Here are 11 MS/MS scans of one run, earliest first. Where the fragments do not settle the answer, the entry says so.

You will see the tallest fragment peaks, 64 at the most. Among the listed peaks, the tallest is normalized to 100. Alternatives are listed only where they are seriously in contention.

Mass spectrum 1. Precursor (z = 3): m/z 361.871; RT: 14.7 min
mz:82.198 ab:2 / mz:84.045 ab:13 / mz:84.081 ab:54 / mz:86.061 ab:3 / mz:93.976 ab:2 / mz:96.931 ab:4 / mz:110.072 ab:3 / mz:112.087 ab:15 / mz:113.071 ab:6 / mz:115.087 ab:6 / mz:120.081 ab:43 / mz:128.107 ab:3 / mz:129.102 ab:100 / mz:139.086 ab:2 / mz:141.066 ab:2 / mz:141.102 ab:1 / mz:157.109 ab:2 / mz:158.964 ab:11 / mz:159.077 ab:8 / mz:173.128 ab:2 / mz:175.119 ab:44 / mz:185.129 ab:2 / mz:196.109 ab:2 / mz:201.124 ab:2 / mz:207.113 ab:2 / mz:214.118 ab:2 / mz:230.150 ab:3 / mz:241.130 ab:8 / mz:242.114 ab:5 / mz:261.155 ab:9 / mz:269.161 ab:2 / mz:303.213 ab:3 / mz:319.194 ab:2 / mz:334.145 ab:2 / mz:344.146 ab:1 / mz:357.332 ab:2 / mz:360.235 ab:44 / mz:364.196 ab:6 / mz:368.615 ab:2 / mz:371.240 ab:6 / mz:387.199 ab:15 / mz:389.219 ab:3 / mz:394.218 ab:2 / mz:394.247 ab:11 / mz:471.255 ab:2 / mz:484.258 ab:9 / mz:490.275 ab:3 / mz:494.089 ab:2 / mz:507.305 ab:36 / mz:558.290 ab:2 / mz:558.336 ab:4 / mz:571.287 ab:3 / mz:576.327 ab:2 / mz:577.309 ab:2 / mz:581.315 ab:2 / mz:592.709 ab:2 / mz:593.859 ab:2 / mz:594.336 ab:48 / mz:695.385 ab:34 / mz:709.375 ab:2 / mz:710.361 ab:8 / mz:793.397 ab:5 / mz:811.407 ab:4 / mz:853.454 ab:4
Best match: TKGTTSFGKR picked at isotope +1
Est. probability: 98%
Backbone bonds with an ion: 7 of 9
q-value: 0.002
Interpreted peaks: immonium K-NH3 = 84.081; y5 = 594.336; y3 = 360.235; y1 = 175.119; immonium F = 120.081; y4 = 507.305; y6 = 695.385; immonium R-NH3 = 112.087; internal-GT = 159.077; y8 = 853.454; y4-NH3 = 490.275; b2 = 230.150; y2 = 303.213; b6-H2O = 558.290; y1-H2O = 157.109; y5-H2O = 576.327; y5-NH3 = 577.309; internal-GT-H2O = 141.066; b3-H2O = 269.161; b5-H2O = 471.255

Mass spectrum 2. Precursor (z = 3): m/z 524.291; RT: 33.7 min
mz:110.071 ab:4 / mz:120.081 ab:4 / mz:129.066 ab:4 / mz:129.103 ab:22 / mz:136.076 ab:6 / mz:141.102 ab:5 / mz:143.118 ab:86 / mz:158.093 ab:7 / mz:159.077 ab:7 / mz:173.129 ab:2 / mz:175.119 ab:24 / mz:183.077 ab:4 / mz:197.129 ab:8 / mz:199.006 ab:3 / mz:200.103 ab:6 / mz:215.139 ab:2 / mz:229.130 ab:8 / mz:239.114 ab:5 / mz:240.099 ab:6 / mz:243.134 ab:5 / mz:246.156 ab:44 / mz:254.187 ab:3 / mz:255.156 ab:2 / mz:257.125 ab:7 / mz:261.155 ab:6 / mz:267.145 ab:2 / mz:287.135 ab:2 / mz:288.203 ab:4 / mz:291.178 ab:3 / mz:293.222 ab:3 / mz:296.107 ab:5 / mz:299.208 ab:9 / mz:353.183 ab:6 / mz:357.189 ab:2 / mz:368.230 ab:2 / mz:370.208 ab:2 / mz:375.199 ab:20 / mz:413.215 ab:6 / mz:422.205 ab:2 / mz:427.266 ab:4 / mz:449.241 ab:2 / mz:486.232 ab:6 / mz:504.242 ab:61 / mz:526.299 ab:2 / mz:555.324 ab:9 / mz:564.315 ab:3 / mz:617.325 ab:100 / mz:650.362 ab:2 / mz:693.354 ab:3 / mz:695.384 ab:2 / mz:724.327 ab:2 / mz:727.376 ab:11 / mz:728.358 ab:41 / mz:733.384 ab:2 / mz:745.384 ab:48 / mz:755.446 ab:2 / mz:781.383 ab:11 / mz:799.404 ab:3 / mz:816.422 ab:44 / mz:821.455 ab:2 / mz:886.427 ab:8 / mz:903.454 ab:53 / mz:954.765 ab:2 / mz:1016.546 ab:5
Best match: [Carbamidomethyl]-IKQQLSAQLEEAR
Est. probability: 70%
Interpreted peaks: y5 = 617.325; a1 = 143.118; y4 = 504.242; y8 = 903.454; y6 = 745.384; y2 = 246.156; y7 = 816.422; y6-NH3 = 728.358; y1 = 175.119; y3 = 375.199; y6-H2O = 727.376; b2 = 299.208; b4 = 555.324; y8-NH3 = 886.427; y2-NH3 = 229.130; internal-QQ = 257.125; y1-NH3 = 158.093; internal-SA = 159.077; internal-AQ = 200.103; y4-H2O = 486.232; y9 = 1016.546; b2-H2O++ = 141.102; internal-LE = 243.134; b3 = 427.266; internal-QQL = 370.208; y3-H2O = 357.189; internal-SAQ = 287.135; b6 = 755.446; internal-LE-CO = 215.139

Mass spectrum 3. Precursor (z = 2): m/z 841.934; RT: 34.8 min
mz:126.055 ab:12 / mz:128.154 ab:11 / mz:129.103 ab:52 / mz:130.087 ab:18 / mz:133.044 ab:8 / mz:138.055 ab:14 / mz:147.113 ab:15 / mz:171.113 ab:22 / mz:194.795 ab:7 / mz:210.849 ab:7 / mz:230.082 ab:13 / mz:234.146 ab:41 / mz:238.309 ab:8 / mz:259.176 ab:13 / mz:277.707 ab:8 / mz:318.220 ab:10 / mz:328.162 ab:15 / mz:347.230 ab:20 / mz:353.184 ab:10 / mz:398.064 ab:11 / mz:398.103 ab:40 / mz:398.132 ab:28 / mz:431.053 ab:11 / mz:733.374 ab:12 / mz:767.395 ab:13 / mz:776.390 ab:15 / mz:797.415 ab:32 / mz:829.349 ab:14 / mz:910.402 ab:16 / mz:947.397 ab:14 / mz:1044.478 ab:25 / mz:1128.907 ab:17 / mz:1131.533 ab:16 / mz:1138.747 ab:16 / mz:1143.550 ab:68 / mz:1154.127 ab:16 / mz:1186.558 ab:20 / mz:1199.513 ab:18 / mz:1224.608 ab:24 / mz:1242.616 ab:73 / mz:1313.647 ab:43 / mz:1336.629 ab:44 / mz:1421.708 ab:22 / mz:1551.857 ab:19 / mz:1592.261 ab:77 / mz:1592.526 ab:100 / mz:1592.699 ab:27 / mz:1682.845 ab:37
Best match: IGAQAVVDSEKSEISK + a sodium ion in place of a proton (+21.982 Da) (site open)
Est. probability: 90%
Interpreted peaks: y11 = 1242.616; y10 = 1143.550; y1-H2O = 129.103; b13 = 1336.629; y12 = 1313.647; y2 = 234.146; prec = 1682.845; y9 = 1044.478; y11-H2O = 1224.608; b2 = 171.113; y3 = 347.230; y1-NH3 = 130.087; y1 = 147.113; internal-GAQA = 328.162; b8 = 776.390; b4-NH3 = 353.184

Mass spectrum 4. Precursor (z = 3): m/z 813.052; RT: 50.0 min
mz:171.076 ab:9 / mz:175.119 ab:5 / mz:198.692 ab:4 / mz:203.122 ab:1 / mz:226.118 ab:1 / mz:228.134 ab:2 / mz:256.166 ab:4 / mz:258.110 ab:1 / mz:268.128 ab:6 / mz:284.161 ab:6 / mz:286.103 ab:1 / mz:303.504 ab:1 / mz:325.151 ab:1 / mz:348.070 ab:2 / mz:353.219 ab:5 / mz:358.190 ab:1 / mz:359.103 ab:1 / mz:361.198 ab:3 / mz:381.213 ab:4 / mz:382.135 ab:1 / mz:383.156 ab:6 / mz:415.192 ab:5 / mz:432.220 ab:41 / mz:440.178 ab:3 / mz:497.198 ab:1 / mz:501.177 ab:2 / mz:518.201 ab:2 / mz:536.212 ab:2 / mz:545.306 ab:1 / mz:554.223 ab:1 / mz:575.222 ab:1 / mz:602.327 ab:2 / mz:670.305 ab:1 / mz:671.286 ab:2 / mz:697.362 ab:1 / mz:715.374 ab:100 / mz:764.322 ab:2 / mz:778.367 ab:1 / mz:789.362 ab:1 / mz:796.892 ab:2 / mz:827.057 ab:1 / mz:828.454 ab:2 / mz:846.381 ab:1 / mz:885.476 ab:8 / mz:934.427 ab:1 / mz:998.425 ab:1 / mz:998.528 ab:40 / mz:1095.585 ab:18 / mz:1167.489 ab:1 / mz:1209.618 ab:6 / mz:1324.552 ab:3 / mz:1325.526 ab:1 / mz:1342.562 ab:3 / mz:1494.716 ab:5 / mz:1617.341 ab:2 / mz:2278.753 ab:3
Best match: GASGNMGLTGPP[Oxidation]GDGGPP[Oxidation]GLP[Oxidation]GIP[Oxidation]GSR
Est. probability: 70%
Interpreted peaks: y7 = 715.374; y4 = 432.220; y10 = 998.528; y11 = 1095.585; internal-P[Oxidation]G = 171.076; y9 = 885.476; internal-PP[Oxidation]GD = 383.156; internal-GPP[Oxidation] = 268.128; y13 = 1209.618; internal-P[Oxidation]GL = 284.161; y4-NH3 = 415.192; y1 = 175.119; y16 = 1494.716; internal-PP[Oxidation]GL = 381.213; b16 = 1342.562; internal-PP[Oxidation]GDG = 440.178; b16-H2O = 1324.552; y8 = 828.454; y6 = 602.327; b6-NH3 = 501.177; b8-NH3 = 671.286; b6 = 518.201; y7++ = 358.190; b16-NH3 = 1325.526; b8-H2O = 670.305; internal-GPP[Oxidation]G = 325.151; y5 = 545.306; internal-P[Oxidation]GD = 286.103; internal-P[Oxidation]GS = 258.110; internal-PP[Oxidation]GDGG = 497.198; b10 = 846.381; b7 = 575.222; b9 = 789.362; y7-H2O = 697.362

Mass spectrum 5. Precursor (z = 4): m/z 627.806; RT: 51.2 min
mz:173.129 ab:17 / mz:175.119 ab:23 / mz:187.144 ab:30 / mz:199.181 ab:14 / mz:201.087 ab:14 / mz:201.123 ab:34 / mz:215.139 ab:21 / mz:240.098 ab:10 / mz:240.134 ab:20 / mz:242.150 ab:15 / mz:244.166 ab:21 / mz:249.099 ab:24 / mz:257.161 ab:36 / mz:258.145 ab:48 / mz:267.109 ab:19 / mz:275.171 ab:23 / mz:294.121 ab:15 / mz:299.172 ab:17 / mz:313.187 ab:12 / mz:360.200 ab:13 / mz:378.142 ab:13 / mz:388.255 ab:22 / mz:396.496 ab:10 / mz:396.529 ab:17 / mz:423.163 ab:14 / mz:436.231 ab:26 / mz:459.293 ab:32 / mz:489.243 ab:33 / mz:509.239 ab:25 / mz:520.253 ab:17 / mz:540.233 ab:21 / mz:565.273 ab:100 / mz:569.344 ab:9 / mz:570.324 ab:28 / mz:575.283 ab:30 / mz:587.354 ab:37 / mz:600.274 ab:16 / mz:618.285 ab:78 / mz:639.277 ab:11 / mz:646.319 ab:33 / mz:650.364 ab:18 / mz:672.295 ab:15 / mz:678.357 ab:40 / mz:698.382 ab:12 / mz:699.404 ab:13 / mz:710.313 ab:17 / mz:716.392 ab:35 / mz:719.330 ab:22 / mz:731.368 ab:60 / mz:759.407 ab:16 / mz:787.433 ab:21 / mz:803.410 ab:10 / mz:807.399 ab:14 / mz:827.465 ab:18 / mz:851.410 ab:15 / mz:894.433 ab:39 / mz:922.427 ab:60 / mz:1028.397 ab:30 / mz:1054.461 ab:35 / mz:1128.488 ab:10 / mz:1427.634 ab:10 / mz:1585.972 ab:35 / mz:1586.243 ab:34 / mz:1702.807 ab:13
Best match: [Carbamidomethyl]-IQHEIEDAEERADQAEQALQK
Est. probability: 70%
Interpreted peaks: b4 = 565.273; b7 = 922.427; y2-NH3 = 258.145; b5 = 678.357; a7 = 894.433; y5 = 587.354; y2-H2O = 257.161; y6 = 716.392; y4 = 459.293; y5-NH3 = 570.324; b3 = 436.231; internal-HEIE = 509.239; y2 = 275.171; y3 = 388.255; y7 = 787.433; a5 = 650.364; b2 = 299.172; y15++ = 851.410; b6 = 807.399; internal-QAL = 313.187; y6-H2O = 698.382

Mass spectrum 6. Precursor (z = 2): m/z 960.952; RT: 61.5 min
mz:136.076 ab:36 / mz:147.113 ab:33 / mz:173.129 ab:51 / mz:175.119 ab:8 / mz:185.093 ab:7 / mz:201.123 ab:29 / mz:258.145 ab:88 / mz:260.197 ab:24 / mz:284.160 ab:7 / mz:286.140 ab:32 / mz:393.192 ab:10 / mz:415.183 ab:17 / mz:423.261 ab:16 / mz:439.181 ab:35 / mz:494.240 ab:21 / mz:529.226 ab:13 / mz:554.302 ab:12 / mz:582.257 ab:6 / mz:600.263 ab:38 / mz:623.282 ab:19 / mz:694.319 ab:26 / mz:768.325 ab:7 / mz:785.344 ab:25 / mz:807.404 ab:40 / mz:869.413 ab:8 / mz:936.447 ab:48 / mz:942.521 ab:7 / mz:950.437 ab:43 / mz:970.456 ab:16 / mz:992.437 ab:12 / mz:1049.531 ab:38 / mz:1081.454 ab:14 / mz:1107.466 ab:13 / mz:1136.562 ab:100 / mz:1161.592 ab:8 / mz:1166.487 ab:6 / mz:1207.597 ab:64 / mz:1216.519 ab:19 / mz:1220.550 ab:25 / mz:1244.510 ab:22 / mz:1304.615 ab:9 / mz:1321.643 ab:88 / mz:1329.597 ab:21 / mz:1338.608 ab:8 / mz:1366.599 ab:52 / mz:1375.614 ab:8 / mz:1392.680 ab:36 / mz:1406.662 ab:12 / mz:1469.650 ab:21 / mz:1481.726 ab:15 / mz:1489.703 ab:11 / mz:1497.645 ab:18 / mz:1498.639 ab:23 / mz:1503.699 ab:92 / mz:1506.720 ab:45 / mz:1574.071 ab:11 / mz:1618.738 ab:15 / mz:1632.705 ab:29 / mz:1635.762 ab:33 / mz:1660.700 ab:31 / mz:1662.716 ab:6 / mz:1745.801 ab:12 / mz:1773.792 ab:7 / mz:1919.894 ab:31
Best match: [Carbamidomethyl]-DLENANASLELAETSMR
Est. probability: 70%
Interpreted peaks: y10 = 1136.562; a2 = 258.145; y12 = 1321.643; y11 = 1207.597; internal-SL-CO = 173.129; y8 = 936.447; y14 = 1506.720; y7 = 807.404; b5 = 600.263; y9 = 1049.531; y13 = 1392.680; y15 = 1635.762; b2 = 286.140; internal-SL = 201.123; y6 = 694.319; b7 = 785.344; y4 = 494.240; y5 = 623.282; b3 = 415.183; y15-NH3 = 1618.738; b4 = 529.226; y14-NH3 = 1489.703; y3 = 393.192; y12-NH3 = 1304.615; y1 = 175.119; b5-H2O = 582.257

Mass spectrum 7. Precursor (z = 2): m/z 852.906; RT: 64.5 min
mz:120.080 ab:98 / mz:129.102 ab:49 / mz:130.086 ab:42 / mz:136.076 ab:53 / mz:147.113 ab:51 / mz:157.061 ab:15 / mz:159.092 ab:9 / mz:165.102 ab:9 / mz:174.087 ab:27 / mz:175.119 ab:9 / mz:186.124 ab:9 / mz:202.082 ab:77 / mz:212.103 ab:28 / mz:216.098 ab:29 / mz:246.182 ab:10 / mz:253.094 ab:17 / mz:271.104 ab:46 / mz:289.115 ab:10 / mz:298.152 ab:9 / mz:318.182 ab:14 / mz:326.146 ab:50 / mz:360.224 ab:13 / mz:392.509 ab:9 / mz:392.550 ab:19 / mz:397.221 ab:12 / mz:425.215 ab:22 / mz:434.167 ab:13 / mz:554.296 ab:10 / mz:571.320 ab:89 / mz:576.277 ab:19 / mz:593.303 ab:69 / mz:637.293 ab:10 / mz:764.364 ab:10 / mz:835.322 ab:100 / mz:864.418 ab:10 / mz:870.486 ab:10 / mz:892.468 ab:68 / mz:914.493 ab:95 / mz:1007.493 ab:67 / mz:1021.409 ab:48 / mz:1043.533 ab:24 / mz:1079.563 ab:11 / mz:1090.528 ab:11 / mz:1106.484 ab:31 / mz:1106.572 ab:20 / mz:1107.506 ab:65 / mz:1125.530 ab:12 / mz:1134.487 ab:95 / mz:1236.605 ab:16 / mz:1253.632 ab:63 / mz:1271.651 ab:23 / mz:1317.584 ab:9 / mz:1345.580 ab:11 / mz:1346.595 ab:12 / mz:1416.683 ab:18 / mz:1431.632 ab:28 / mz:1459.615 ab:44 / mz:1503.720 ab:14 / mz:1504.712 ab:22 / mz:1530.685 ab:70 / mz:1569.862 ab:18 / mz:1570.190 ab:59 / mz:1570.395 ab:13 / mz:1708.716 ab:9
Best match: NSSYFVDWIPNNVK + a sodium ion in place of a proton (+21.982 Da) (site open)
Est. probability: 90%
Interpreted peaks: b7 = 835.322; immonium F = 120.080; b9 = 1134.487; y5 = 571.320; b2 = 202.082; y8 = 1007.493; y10 = 1253.632; immonium Y = 136.076; y1 = 147.113; internal-PNN = 326.146; y1-H2O = 129.102; b8 = 1021.409; b3-H2O = 271.104; b12 = 1459.615; y1-NH3 = 130.086; internal-PN = 212.103; a12 = 1431.632; a2 = 174.087; y12 iso1 = 1504.712; internal-PNNV = 425.215; y9 = 1106.572; y11 = 1416.683; y10-NH3 = 1236.605; y12 = 1503.720; b4-H2O = 434.167; y3 = 360.224; internal-WIP = 397.221; b11 iso1 = 1346.595; b11 = 1345.580; y7 = 870.486; y5-NH3 = 554.296; b3 = 289.115; y2 = 246.182; immonium W = 159.092; a11 = 1317.584

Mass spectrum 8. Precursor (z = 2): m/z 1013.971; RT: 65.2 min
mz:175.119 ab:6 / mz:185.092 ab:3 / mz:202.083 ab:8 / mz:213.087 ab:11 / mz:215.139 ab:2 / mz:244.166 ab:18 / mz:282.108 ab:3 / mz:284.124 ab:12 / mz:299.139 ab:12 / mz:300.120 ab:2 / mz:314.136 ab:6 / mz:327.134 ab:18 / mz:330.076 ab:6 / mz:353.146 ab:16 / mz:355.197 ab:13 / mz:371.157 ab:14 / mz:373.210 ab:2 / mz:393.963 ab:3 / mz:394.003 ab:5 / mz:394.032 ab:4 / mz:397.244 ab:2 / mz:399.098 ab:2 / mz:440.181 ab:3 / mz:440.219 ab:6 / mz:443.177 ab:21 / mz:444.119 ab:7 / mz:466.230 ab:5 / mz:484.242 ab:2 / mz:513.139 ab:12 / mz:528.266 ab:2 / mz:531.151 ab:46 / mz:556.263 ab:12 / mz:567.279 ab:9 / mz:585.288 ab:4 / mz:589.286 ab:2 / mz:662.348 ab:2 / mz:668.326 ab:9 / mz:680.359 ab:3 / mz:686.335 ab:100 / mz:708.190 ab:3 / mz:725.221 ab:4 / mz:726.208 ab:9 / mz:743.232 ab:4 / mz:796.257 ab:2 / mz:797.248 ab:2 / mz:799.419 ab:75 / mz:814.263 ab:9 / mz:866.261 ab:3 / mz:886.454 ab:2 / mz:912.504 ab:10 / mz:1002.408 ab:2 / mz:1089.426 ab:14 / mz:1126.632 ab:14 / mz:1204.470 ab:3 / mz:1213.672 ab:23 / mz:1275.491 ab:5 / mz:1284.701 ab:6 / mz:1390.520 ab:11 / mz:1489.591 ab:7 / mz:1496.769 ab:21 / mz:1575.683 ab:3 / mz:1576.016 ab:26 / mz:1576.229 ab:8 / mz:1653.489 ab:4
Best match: C[Pyro-carbamidomethyl]DANSPDASITILPTDEPK
Est. probability: 70%
Interpreted peaks: y6 = 686.335; y7 = 799.419; b5 = 531.151; y11 = 1213.672; internal-PTDE = 443.177; y14 = 1496.769; y2 = 244.166; internal-SPDA = 371.157; y10 = 1126.632; y3-H2O = 355.197; b5-H2O = 513.139; internal-PDA = 284.124; internal-PD = 213.087; y8 = 912.504; y6-H2O = 668.326; b8 = 814.263; b7-NH3 = 726.208; internal-NS = 202.083; b4 = 444.119; b3 = 330.076; y12 = 1284.701; internal-PTD = 314.136; b7 = 743.232; internal-PDASIT = 585.288; b7-H2O = 725.221; internal-SP = 185.092; internal-SPD-H2O = 282.108; y5 = 589.286; internal-SPD = 300.120; b8-NH3 = 797.248; internal-IT = 215.139; y3 = 373.210; internal-PDASI = 484.242; b8-H2O = 796.257

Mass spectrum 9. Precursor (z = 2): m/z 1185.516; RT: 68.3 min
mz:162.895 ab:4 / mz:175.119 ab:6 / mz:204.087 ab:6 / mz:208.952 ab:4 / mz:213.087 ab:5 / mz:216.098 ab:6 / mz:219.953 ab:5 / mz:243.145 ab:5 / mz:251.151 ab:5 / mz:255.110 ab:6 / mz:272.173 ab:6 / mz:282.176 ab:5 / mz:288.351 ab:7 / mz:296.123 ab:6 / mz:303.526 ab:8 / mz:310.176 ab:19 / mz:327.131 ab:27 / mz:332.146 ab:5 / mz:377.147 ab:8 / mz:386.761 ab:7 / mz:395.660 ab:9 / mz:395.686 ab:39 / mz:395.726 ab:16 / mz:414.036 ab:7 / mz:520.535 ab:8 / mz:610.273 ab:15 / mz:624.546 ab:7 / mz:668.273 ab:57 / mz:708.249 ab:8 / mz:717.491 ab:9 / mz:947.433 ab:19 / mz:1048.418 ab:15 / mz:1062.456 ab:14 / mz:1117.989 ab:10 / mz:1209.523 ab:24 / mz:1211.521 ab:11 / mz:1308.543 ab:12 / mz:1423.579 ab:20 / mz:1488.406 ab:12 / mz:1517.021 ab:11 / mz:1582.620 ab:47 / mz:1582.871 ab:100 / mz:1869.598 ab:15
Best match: C[Carbamidomethyl]VPDN[Ammonia-loss]VQDHLFDAGYSQMYK
Est. probability: 30%
Lower-ranked matches: C[Carbamidomethyl]VPDNVQ[Ammonia-loss]DHLFDAGYSQMYK - 5%
These differ only in where the modification sits.
Interpreted peaks (first sequence): b6 = 668.273; y10 = 1209.523; b12 = 1423.579; y8 = 947.433; y2 = 310.176; b9 = 1048.418; y9 = 1062.456; b11 = 1308.543

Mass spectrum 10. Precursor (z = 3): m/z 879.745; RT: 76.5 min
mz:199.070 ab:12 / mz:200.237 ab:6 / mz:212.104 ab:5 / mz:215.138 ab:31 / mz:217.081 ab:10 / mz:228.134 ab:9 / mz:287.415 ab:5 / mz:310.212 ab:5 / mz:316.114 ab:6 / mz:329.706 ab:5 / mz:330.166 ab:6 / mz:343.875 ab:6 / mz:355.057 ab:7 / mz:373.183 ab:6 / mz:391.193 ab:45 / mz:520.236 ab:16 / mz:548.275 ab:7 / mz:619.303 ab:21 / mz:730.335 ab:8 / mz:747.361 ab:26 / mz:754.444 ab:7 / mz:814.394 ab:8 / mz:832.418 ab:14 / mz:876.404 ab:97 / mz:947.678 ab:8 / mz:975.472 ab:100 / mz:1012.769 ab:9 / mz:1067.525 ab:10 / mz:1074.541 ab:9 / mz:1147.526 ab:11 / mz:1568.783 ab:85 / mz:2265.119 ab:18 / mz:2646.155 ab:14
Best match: FGETLGQVEADAESEVVEQVESER
Est. probability: 90%
Backbone bonds with an ion: 10 of 23
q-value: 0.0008
Interpreted peaks: y8 = 975.472; y7 = 876.404; y3 = 391.193; internal-TL = 215.138; y6 = 747.361; y5 = 619.303; y4 = 520.236; b8 = 832.418; internal-ES-H2O = 199.070; b11 = 1147.526; internal-ES = 217.081; y9 = 1074.541; internal-QV = 228.134; y6-NH3 = 730.335; b5 = 548.275; y3-H2O = 373.183; internal-EAD = 316.114

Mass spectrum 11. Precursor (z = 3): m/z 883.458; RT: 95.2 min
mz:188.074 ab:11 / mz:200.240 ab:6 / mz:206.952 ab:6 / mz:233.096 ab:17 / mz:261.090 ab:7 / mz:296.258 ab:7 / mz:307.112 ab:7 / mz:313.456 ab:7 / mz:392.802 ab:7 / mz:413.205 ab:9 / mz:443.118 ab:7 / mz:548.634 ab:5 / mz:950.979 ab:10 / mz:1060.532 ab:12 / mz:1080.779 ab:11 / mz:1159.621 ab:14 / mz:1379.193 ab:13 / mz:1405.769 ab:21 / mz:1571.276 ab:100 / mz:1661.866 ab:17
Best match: MEPSDILSLAGQFVVQYYTVMKK picked at isotope +1
Est. probability: 60%
Interpreted peaks: y11 = 1405.769; a2 = 233.096; y14 = 1661.866; y9 = 1159.621; y8 = 1060.532; internal-PSDI = 413.205; b2 = 261.090

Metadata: The sample is from Schistosoma mansoni. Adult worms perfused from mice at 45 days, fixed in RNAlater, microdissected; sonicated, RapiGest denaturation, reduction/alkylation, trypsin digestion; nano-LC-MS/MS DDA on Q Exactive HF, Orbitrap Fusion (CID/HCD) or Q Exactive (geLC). Recorded for this sample: material: esophageal fragment; time: adult, 45 days after mouse infection. For digestion, trypsin was used.